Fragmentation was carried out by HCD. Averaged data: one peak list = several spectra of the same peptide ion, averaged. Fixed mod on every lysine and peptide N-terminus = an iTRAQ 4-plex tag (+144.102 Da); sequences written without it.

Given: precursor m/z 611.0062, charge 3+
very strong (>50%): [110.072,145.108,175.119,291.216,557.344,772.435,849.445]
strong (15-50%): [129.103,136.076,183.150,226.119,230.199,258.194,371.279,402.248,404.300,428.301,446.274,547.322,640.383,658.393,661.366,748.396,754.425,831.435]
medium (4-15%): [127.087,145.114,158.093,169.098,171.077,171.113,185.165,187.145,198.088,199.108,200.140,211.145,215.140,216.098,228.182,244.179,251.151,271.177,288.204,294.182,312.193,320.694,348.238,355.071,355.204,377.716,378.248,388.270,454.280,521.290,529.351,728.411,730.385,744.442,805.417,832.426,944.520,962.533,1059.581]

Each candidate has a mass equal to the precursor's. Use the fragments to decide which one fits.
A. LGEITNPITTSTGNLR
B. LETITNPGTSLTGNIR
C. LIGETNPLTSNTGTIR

Pick C, LIGETNPLTSNTGTIR. Matched b and y ions per candidate: 11 for A, 4 for B and 15 for C.

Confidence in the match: very strong
Peak assignments: y_1 = 175.119 | y_2 = 288.204 | y_4 = 446.274 | y_5 = 547.322 | y_6 = 661.366 | y_7 = 748.396 | y_8 = 849.445 | y_9 = 962.533 | y_10 = 1059.581 | b_1 = 258.194 | b_2 = 371.279 | b_3 = 428.301 | b_4 = 557.344 | b_5 = 658.393 | b_6 = 772.435 | y_1-17 = 158.093 | y_2-17 = 271.177 | y_7-18 = 730.385 | y_8-18 = 831.435 | y_8-17 = 832.426 | y_9-18 = 944.520 | y_10-18^2 = 521.290 | b_5-18 = 640.383 | b_6-18 = 754.425 | a_1 = 230.199 | a_4 = 529.351 | a_6 = 744.442 | internal-IG = 171.113 | internal-PL-28 = 183.150 | internal-LT-28 = 187.145 | internal-TN-18 = 198.088 | internal-PL = 211.145 | internal-LT = 215.140 | internal-TN = 216.098 | internal-PLT-18 = 294.182 | internal-PLT = 312.193 | cleaved tag = 145.108